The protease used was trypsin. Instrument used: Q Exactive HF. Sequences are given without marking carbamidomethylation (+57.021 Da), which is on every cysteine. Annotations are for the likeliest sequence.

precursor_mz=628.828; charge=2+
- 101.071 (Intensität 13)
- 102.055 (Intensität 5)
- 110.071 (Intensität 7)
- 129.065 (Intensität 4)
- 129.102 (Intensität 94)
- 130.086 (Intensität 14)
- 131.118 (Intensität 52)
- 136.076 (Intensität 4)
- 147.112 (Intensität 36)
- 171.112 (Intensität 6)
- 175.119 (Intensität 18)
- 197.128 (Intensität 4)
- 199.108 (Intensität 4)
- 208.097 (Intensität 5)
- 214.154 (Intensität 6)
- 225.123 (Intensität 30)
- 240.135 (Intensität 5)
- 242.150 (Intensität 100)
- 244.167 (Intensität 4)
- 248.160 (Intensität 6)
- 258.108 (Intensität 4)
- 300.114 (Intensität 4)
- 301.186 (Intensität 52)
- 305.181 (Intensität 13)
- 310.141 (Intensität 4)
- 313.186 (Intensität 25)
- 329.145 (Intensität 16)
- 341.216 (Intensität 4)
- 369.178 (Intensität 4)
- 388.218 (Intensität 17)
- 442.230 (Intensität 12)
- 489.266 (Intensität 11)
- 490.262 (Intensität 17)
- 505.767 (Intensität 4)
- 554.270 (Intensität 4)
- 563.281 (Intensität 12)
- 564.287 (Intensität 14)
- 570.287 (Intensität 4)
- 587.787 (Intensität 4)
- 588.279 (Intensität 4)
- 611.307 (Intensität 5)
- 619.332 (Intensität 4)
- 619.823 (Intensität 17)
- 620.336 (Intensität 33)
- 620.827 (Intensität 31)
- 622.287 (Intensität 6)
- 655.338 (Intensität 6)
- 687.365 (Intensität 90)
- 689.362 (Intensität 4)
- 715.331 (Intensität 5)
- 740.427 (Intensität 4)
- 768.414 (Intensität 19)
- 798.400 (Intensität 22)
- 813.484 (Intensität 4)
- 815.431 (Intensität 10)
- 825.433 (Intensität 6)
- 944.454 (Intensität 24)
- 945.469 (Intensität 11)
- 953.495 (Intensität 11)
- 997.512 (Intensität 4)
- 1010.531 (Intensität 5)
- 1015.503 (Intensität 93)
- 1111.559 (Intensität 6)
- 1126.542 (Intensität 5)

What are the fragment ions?
147.112 y1 +K, 301.186 y3 +PG, 388.218 y4 +S, 489.266 y5 +T, 687.365 y7 +PT, 815.431 y8 +Q, 1015.503 y10 +AE, 242.150 b2 +LQ, 313.186 b3 +A, 442.230 b4 +E, 570.287 b5 +Q, 129.102 y1-H2O, 130.086 y1-NH3, 798.400 y8-NH3, 1126.542 y11-NH3, 563.281 y11-H2O²⁺, 225.123 b2-NH3, 214.154 a2, 619.823 precursor-H2O²⁺, 171.112 internal PT-CO, 199.108 internal PT, 258.108 internal EQ, 329.145 internal QAE, 101.071 immonium Q, 102.055 immonium E

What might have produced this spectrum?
{"LQAEQPTTSPGK": 0.99}
Likely co-fragmented peptide: CRQPLLGQGTK, 2+, precursor 629.34. Ions: 248.160 y2, 305.181 y3, 490.262 y5, 768.414 b6, 813.484 y8, 825.433 b7, 953.495 b8, 1111.559 b10